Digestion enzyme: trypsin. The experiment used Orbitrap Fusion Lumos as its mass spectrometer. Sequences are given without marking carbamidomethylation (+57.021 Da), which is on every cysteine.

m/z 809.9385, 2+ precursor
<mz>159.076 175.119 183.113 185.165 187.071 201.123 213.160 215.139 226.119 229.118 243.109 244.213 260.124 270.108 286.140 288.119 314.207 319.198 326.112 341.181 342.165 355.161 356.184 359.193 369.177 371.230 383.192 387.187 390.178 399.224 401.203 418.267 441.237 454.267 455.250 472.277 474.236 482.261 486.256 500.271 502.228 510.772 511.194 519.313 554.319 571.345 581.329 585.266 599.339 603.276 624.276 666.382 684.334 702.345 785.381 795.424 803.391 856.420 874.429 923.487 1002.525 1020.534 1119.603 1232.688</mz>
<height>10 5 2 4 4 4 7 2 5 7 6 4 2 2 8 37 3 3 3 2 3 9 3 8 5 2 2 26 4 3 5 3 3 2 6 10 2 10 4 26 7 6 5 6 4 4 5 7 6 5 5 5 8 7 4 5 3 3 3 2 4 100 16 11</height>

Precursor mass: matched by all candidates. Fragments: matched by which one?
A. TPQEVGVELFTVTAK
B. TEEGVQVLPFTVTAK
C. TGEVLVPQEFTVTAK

Option C: TGEVLVPQEFTVTAK. The counts of b and y ions that match are 4 for A, 4 for B and 15 for C.

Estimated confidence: 99%
Ion assignments: b2 159.076, internal-VL-28 185.165, internal-GE 187.071, y2-17 201.123, internal-VL 213.160, internal-PQ 226.119, internal-EV 229.118, a3 260.124, b3-18 270.108, internal-GEV 286.140, b3 288.119, y3 319.198, internal-PQE 355.161, a4 359.193, b4-18 369.177, b4 387.187, internal-GEVL 399.224, y4 418.267, a5 472.277, b5-18 482.261, b5 500.271, internal-PQEF 502.228, y9^2 510.772, y5 519.313, a6 571.345, b6-18 581.329, b6 599.339, internal-PQEFT 603.276, y6 666.382, internal-PQEFTV 702.345, y7 795.424, y8 923.487, y9-18 1002.525, y9 1020.534, y10 1119.603, y11 1232.688